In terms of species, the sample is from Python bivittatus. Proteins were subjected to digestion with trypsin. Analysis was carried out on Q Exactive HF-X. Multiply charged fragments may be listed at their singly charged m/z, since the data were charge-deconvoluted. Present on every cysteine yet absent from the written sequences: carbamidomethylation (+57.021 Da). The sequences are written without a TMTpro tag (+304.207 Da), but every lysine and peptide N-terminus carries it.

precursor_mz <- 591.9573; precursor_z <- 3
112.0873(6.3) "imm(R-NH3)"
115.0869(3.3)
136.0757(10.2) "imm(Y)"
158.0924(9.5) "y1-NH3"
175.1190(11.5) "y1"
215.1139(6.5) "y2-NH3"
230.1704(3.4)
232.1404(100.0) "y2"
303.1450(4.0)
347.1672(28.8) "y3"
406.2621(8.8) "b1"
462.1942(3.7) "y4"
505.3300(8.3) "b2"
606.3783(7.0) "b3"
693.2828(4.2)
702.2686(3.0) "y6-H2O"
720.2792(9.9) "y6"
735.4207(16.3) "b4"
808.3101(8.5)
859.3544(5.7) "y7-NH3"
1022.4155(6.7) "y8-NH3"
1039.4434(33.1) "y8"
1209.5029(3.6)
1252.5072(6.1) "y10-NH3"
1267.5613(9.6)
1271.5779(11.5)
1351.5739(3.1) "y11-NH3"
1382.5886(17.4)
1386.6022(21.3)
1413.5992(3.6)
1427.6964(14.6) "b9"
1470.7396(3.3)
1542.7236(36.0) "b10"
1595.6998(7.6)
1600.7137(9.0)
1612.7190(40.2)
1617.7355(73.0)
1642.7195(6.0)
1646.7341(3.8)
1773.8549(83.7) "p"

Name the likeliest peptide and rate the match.
TVTEYREEDDGR
Confidence: high

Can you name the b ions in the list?
b1, b2, b3, b4, b9 and b10.